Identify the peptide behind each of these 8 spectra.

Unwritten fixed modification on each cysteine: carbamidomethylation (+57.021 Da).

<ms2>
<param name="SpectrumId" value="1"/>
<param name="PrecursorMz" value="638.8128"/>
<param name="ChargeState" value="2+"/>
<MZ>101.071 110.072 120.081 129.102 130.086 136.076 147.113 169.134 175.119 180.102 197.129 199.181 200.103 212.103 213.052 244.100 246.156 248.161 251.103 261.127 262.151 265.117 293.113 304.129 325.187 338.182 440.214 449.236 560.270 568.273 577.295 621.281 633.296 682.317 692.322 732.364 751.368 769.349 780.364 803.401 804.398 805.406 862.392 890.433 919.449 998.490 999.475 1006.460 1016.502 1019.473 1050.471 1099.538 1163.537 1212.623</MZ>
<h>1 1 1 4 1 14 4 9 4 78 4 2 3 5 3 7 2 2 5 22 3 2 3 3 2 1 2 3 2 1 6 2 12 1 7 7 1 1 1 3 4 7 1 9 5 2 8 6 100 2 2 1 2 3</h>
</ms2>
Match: LM[Oxidation]PNLDQNSTK
Confidence: 99%
PTMs: oxidation on M2
Chemical formula: C52H89N15O20S
Mass error: -1.5 ppm
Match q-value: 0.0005
Marked peaks:
101.071,imm(Q)
129.102,y1-H2O
130.086,y1-NH3
147.113,y1
197.129,b2-CH4SO
212.103,int. PN
248.161,y2
261.127,b2
325.187,int. PNL
440.214,int. PNLD
449.236,y4
560.270,y5-NH3
568.273,int. PNLDQ
577.295,y5
682.317,b6-H2O
692.322,y6
805.406,y7
919.449,y8
998.490,y9-H2O
999.475,y9-NH3
1016.502,y9
1099.538,y10-CH4SO
1163.537,y10

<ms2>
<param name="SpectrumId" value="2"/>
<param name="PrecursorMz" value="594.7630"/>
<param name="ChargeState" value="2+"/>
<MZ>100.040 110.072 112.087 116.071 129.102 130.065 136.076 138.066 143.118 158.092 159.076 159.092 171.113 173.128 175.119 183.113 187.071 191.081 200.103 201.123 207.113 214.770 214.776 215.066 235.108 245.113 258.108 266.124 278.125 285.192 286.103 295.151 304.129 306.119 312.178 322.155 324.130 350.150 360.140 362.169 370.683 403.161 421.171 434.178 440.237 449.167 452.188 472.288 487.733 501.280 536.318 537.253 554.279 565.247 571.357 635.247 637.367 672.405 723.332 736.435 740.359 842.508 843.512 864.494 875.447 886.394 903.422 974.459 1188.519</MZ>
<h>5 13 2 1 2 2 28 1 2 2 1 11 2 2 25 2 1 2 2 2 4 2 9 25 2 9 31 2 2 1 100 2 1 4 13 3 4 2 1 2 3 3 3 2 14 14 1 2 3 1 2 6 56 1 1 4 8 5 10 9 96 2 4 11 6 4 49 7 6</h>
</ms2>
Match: [Acetyl]-GDAYWNQHR
Confidence: 99%
PTMs: acetylation on the N-terminus
Chemical formula: C52H69N17O16
Mass error: +0.5 ppm
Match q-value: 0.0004
Marked peaks:
100.040,b1
110.072,imm(H)
112.087,imm(R-NH3)
136.076,imm(Y)
158.092,y1-NH3
159.092,imm(W)
175.119,y1
187.071,a2
207.113,int. AY-CO
215.066,b2
235.108,int. AY
258.108,a3
266.124,int. QH
286.103,b3
295.151,y2-NH3
312.178,y2
322.155,int. YW-CO
350.150,int. YW
362.169,y5-NH3++
370.683,y5++
421.171,a4
440.237,y3
449.167,b4
487.733,y7++
537.253,y4-NH3
554.279,y4
635.247,b5
723.332,y5-NH3
740.359,y5
886.394,y6-NH3
903.422,y6
974.459,y7
1188.519,p

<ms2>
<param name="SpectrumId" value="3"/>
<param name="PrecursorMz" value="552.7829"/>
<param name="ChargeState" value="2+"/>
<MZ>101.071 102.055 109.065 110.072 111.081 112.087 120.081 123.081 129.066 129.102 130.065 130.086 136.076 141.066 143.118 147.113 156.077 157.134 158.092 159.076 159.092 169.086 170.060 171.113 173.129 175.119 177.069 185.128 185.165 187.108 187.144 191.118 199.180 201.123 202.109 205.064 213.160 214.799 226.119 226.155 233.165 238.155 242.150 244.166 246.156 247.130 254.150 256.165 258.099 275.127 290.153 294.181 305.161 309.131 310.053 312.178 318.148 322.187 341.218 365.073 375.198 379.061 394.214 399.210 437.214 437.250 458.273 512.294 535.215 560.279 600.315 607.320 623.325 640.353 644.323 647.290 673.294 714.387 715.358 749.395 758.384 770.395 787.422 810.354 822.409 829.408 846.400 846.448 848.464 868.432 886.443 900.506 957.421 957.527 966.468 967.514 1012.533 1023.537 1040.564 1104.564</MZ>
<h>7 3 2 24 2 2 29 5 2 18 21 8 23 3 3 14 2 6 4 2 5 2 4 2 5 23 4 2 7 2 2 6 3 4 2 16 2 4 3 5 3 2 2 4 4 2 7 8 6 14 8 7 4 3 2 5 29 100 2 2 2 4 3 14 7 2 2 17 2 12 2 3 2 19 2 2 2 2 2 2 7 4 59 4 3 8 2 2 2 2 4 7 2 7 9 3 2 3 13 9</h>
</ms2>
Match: M[Oxidation]GIFQLSHR
Confidence: 99%
PTMs: oxidation on M1
Chemical formula: C48H77N15O13S
Mass error: -3.0 ppm
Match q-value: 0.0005
Marked peaks:
101.071,imm(Q)
110.072,imm(H)
112.087,imm(R-NH3)
120.081,imm(F)
141.066,b2-CH4SO
158.092,y1-NH3
175.119,y1
177.069,a2
205.064,b2
254.150,b3-CH4SO
290.153,a3
312.178,y2
318.148,b3
394.214,y6++
399.210,y3
512.294,y4
623.325,y5-NH3
640.353,y5
770.395,y6-NH3
787.422,y6
900.506,y7
957.527,y8
1104.564,p

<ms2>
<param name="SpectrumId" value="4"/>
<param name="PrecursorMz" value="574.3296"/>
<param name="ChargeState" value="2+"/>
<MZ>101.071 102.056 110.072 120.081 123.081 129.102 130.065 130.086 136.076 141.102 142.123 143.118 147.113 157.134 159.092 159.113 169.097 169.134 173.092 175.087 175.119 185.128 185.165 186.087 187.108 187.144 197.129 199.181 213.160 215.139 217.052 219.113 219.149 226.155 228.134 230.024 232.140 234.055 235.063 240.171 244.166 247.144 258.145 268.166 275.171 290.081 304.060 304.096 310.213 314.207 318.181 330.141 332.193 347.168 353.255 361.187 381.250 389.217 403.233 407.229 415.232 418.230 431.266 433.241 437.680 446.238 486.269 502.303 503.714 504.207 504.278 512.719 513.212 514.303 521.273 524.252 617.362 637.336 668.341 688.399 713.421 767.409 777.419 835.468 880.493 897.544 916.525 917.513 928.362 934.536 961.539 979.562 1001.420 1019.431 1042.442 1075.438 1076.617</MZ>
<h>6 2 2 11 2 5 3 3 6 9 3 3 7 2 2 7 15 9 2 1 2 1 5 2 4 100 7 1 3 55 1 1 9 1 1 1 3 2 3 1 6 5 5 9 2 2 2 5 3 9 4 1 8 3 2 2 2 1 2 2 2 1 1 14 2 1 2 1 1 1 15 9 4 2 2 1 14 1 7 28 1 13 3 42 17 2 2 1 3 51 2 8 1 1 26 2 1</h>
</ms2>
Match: APVIVFNYPK
Confidence: 99%
PTMs: none
Chemical formula: C57H86N12O13
Mass error: +0.8 ppm
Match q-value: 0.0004
Marked peaks:
120.081,imm(F)
129.102,y1-H2O
130.086,y1-NH3
136.076,imm(Y)
141.102,a2
147.113,y1
169.097,b2
226.155,y2-H2O
240.171,a3
244.166,y2
268.166,b3
353.255,a4
381.250,b4
389.217,y3-H2O
407.229,y3
521.273,y4
668.341,y5
767.409,y6
880.493,y7
979.562,y8
1076.617,y9

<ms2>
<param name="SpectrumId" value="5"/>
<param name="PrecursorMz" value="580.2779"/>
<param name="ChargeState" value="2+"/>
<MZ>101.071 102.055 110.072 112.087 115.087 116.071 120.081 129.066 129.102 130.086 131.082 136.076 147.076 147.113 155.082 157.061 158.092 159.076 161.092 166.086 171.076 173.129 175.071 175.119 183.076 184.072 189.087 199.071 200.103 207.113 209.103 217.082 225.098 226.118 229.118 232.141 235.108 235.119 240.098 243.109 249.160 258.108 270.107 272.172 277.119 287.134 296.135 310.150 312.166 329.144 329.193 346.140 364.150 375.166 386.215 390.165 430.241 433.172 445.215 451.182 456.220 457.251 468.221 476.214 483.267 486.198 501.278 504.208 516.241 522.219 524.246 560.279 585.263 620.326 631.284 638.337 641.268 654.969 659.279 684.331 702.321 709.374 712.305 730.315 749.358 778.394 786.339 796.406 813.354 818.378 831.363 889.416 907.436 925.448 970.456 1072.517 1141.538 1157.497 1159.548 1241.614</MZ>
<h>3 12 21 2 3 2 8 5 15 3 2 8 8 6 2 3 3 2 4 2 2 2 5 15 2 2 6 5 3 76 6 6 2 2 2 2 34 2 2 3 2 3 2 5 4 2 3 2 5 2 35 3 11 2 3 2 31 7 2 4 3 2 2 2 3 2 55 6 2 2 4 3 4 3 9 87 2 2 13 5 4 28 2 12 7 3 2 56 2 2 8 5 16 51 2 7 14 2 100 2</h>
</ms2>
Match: SFESAHATPGR
Confidence: 99%
PTMs: none
Chemical formula: C49H74N16O17
Mass error: -0.5 ppm
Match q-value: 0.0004
Marked peaks:
102.055,imm(E)
110.072,imm(H)
112.087,imm(R-NH3)
120.081,imm(F)
131.082,int. SA-CO
155.082,int. PG
158.092,y1-NH3
159.076,int. SA
175.119,y1
189.087,int. ES-CO
199.071,int. ES-H2O
207.113,a2
209.103,int. AH
217.082,int. ES
232.141,y2
235.108,b2
277.119,int. FE
296.135,int. SAH
310.150,int. HAT
312.166,y3-NH3
329.193,y3
346.140,b3-H2O
364.150,b3
430.241,y4
433.172,b4-H2O
451.182,b4
483.267,y5-H2O
501.278,y5
504.208,b5-H2O
522.219,b5
620.326,y6-H2O
631.284,a6
638.337,y6
641.268,b6-H2O
659.279,b6
702.321,a7
709.374,y7
712.305,b7-H2O
730.315,b7
778.394,y8-H2O
796.406,y8
813.354,b8-H2O
831.363,b8
907.436,y9-H2O
925.448,y9
1072.517,y10
1159.548,p

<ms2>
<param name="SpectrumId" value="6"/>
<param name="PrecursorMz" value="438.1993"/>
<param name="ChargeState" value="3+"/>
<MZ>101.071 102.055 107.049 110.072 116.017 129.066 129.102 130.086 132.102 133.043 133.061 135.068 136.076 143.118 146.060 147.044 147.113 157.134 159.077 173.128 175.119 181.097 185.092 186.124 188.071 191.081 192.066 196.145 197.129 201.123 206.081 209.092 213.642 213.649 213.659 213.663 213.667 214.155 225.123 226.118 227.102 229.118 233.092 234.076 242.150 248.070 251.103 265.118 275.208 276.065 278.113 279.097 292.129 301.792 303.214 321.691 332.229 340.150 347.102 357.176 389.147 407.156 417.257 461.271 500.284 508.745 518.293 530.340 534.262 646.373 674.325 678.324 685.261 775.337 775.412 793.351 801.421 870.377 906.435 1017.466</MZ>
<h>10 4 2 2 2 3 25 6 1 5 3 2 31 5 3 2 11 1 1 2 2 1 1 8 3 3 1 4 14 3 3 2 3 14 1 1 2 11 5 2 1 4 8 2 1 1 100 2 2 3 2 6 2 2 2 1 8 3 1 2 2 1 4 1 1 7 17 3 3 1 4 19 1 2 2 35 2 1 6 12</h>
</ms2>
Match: DYQIDCGEGKK
Confidence: 99%
PTMs: only the fixed ones
Chemical formula: C54H85N15O21S
Mass error: -0.3 ppm
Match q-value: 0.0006
Marked peaks:
101.071,imm(Q)
102.055,imm(E)
129.102,y1-H2O
130.086,y1-NH3
133.043,imm(C(cam))
136.076,imm(Y)
147.113,y1
186.124,int. GK
201.123,int. ID-CO
214.155,int. QI-CO
229.118,int. ID
242.150,int. QI
248.070,int. DC-CO
251.103,a2
275.208,y2
276.065,int. DC
279.097,b2
292.129,int. YQ
332.229,y3
347.102,int. CGE
357.176,int. QID
389.147,b3-H2O
407.156,b3
461.271,y4
500.284,y5-H2O
508.745,y9-H2O++
518.293,y5
678.324,y6
775.337,y7-H2O
793.351,y7
906.435,y8
1017.466,y9-NH3

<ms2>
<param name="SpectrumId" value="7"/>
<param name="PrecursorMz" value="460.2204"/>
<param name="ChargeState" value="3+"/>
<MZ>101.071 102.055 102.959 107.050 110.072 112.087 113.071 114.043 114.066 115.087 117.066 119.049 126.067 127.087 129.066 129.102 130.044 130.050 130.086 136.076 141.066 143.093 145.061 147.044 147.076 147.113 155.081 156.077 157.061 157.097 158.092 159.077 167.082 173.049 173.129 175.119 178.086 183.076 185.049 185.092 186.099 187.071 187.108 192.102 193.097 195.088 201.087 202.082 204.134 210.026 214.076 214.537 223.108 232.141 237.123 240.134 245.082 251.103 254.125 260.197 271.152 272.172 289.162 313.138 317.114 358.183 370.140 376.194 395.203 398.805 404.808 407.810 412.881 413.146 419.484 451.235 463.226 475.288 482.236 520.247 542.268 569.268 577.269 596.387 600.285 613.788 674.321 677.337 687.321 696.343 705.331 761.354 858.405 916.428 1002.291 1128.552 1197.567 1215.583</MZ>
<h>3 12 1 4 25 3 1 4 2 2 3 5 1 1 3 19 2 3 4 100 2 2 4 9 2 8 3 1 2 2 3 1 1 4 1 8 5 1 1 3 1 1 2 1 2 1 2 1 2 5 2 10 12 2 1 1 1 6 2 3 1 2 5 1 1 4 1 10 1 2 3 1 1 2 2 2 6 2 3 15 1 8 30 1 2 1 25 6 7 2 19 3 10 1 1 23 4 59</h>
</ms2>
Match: YSNRPSPGGSSGGR
Confidence: 99%
PTMs: none
Chemical formula: C55H87N21O21
Mass error: +0.6 ppm
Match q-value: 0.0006
Marked peaks:
112.087,imm(R-NH3)
117.066,int. GS-CO
127.087,int. PG-CO
136.076,imm(Y)
145.061,int. GS
155.081,int. PG
157.097,int. PS-CO
158.092,y1-NH3
167.082,int. PS-H2O
175.119,y1
185.092,int. PS
202.082,int. SN
223.108,a2
232.141,y2
251.103,b2
271.152,y3-H2O
289.162,y3
358.183,y4-H2O
376.194,y4
463.226,y5
520.247,y6
577.269,y7
600.285,b5-H2O
674.321,y8
677.337,a6
687.321,b6-H2O
705.331,b6
761.354,y9
858.405,y10
916.428,b9
1128.552,y12
1197.567,y13-H2O
1215.583,y13

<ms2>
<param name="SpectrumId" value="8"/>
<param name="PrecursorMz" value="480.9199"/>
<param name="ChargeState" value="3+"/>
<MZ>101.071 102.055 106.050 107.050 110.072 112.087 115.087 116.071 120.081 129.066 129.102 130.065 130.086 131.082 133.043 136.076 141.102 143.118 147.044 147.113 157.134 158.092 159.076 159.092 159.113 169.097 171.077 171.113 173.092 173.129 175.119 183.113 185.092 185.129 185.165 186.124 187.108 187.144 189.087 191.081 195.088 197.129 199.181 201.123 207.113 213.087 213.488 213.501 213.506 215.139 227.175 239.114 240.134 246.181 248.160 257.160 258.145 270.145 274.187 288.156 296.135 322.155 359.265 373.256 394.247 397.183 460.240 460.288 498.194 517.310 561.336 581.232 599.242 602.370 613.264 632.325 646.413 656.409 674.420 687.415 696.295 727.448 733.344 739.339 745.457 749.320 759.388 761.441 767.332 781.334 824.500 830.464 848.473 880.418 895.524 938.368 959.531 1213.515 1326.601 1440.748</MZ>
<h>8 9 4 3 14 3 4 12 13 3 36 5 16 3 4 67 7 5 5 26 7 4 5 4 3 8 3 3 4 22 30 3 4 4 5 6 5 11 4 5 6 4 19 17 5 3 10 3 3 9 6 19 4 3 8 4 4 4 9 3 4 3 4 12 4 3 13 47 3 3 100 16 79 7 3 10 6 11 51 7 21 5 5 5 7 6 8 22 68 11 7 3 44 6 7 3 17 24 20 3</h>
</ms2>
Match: THGTSDPALTSVVR
Confidence: 99%
PTMs: none
Chemical formula: C60H101N19O22
Mass error: +0.7 ppm
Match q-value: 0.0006
Marked peaks:
110.072,imm(H)
112.087,imm(R-NH3)
131.082,int. GT-CO
141.102,int. PA-CO
157.134,int. AL-CO
158.092,y1-NH3
159.076,int. GT
159.113,int. SV-CO
169.097,int. PA
171.077,int. TS-H2O
175.119,y1
185.092,int. DP-CO
185.129,int. AL
187.108,int. SV
187.144,int. LT-CO
189.087,int. TS
195.088,int. HG
197.129,int. LT-H2O
213.087,int. DP
215.139,int. LT
239.114,b2
257.160,y2-NH3
270.145,int. TSV-H2O
274.187,y2
288.156,int. TSV
296.135,b3
373.256,y3
397.183,b4
460.288,y4
561.336,y5
581.232,b6-H2O
599.242,b6
656.409,y6-H2O
674.420,y6
696.295,b7
727.448,y7-H2O
739.339,a8
745.457,y7
749.320,b8-H2O
767.332,b8
824.500,y8-H2O
880.418,b9
1440.748,p

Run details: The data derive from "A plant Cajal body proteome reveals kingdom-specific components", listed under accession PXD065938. The analysed material came from Nicotiana benthamiana. Cleaved with trypsin. Processing: isotope clusters collapsed and converted to charge 1; other peaks left as measured.